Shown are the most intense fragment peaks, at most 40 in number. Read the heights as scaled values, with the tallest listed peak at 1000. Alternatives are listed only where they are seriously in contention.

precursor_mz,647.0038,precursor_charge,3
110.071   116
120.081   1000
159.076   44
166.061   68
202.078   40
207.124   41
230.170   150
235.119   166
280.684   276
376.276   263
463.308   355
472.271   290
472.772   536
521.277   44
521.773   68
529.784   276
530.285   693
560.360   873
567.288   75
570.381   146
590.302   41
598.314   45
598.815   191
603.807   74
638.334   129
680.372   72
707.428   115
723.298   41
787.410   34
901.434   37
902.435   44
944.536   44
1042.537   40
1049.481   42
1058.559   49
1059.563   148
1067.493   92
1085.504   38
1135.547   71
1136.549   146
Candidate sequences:
  TGTIGHIGC(+57.02)TSFFPSK(+229.16) (high, 99%)
Elemental formula: C84[13C]4H136N21[15N]O25S
Error: +1.2 ppm
Explained intensity: 49%
Bonds covered: 8 of 15
Interpreted peaks: immonium H (110.071), immonium F (120.081), b2 (159.076), tag ion (230.170), y3²⁺ (280.684), y1 (376.276), y2 (463.308), y3 (560.360), b6 (567.288), b7 (680.372), y4 (707.428), b11-H2O (1067.493), b11 (1085.504)

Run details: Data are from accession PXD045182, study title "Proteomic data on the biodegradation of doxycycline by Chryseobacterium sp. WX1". Organism: Chryseobacterium sp. P567. Sample conditions: strain: WX1; material: cells; time: 24 h; medium: doxycycline degradation medium. Protease: trypsin. The mass spectrometer used was Orbitrap Exploris 480, with HCD as the fragmentation method.